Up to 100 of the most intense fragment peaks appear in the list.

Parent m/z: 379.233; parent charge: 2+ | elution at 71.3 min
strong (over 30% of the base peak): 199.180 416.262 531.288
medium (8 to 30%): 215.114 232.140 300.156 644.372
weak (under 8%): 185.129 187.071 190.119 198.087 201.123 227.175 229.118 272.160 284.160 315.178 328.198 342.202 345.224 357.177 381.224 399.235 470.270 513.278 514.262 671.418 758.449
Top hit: LIDAIGR
ID confidence: 0.99
Intensity explained: 95%
Cleavages seen: 5 of 6
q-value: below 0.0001
From protein: Uncharacterized protein (CT1482, Q8KCE0)
Species: Chlorobaculum tepidum
Precursor neutral mass: 756.451 Da
Fragment annotation: y2 +GR 232.140, y3 +I 345.224, y4 +A 416.262, y5 +D 531.288, y6 +I 644.372, b2 +LI 227.175, b3 +D 342.202, y2-NH3 215.114, y3-NH3 328.198, y4-NH3 399.235, y5-H2O 513.278, y5-NH3 514.262, a2 199.180, internal-AI 185.129, internal-DA 187.071, internal-ID-CO 201.123, internal-ID 229.118, internal-IDA 300.156, internal-DAIG 357.177

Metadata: The sample originates from Chlorobaculum tepidum TLS. The sample: material: whole cell lysate; time: 40 hours post incubation. Peptides were generated by digestion with trypsin. Spectra were acquired by HCD fragmentation.